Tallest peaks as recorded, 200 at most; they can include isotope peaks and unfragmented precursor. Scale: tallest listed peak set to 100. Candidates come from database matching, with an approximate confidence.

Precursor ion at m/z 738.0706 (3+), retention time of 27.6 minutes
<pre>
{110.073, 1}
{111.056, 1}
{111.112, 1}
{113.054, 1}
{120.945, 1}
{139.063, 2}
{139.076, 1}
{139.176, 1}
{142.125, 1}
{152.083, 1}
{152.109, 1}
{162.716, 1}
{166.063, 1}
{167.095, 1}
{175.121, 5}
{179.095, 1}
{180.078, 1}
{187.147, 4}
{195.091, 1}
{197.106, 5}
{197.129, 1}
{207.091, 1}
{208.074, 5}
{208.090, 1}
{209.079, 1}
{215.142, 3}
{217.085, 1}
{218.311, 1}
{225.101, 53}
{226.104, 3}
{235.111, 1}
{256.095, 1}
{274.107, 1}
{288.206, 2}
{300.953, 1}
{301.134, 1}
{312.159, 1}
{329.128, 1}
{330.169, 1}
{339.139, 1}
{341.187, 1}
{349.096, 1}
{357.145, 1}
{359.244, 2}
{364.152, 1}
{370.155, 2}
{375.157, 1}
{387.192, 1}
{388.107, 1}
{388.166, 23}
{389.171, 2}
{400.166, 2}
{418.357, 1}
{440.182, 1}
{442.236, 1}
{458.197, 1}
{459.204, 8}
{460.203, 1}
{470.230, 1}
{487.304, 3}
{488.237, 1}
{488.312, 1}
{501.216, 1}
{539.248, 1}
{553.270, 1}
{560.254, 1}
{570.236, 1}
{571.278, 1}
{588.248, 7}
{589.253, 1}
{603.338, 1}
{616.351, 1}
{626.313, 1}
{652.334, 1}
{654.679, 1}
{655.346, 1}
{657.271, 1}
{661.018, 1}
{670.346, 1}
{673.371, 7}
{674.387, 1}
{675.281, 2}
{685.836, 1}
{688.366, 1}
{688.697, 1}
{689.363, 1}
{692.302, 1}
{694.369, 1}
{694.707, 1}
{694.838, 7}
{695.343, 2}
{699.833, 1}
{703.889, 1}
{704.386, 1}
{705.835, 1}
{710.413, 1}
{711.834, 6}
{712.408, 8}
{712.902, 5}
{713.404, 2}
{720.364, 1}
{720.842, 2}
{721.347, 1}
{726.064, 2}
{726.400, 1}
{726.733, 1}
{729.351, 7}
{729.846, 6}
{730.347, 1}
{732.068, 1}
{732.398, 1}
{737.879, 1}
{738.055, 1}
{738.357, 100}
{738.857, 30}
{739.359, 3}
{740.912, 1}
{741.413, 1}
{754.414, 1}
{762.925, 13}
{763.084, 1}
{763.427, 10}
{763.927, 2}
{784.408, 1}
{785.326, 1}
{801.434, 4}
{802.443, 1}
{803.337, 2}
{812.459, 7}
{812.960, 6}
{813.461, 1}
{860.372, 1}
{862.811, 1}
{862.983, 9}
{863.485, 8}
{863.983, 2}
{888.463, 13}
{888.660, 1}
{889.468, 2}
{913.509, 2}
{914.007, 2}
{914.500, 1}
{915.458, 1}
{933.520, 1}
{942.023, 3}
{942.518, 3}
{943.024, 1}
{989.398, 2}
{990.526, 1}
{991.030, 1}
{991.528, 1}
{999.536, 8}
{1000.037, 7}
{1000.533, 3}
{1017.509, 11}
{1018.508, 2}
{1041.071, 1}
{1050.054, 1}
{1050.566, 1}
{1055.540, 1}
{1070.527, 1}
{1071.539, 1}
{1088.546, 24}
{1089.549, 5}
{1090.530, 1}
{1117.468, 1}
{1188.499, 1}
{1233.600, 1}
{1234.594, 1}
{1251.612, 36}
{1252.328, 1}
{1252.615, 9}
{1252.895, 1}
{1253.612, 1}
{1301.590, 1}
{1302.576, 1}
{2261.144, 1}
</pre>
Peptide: LTDGTTVTPNNTASRPSKPVR
Certainty: very likely
Lower-ranked matches: -
PTMs: none | Chemical formula: C92H158N30O33 | Calculated monoisotopic mass: 2211.1608 Da | Matched intensity: 21% | Bond coverage: 9 of 20 | From protein: Translation initiation factor IF-2 (infB, A0AB35FX10) | Taxon: Leuconostoc gelidum | Precursor neutral mass: 2211.190 Da | Residues the ladder does not order: P9-V20
Annotation: y1 175.121, a2 187.147, b2-H2O 197.129, b2 215.142, b3-H2O 312.159, b3 330.169, b4 387.192, b5-H2O 470.230, b5 488.237, b6-H2O 571.278, b7-H2O 670.346, b7 688.366, y13-NH3^2 703.889, y13-NH3^2+i 704.386, y13^2 712.408, prec-H2O^3 732.068, prec-H2O^3+i 732.398, y14-NH3^2 754.414, y14^2 762.925, y14^2+i 763.427, y14^2+2i 763.927, y15^2 812.459, y15^2+i 812.960, y15^2+2i 813.461, y16^2 862.983, y16^2+i 863.485, y16^2+2i 863.983, y17^2 913.509, y17^2+i 914.007, y18^2 942.023, y18^2+i 942.518, y18^2+2i 943.024, y19-H2O^2 990.526, y19-NH3^2 991.030, y19-NH3^2+i 991.528, y19^2 999.536, y19^2+i 1000.037, y19^2+2i 1000.533, y20^2 1050.054
Further peaks fit a co-eluting peptide: SHYAESQGEQALR/2 at m/z 738.36, with b2 225.101, y2 288.206, y3 359.244, b3 388.166, b4 459.204, y4 487.304, b5 588.248, y5 616.351, y6 673.371, b6 675.281, y7 801.434, b7 803.337, y8 888.463, y9 1017.509, y10 1088.546, b10 1117.468, b11 1188.499, y11 1251.612, b12 1301.590

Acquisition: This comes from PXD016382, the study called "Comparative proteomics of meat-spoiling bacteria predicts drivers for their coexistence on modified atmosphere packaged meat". Sample conditions: material: bacterial cells; medium: meat simulation medium; time: exponential growth phase. The digestion used trypsin. Instrument = Q Exactive HF-X; fragmentation = HCD.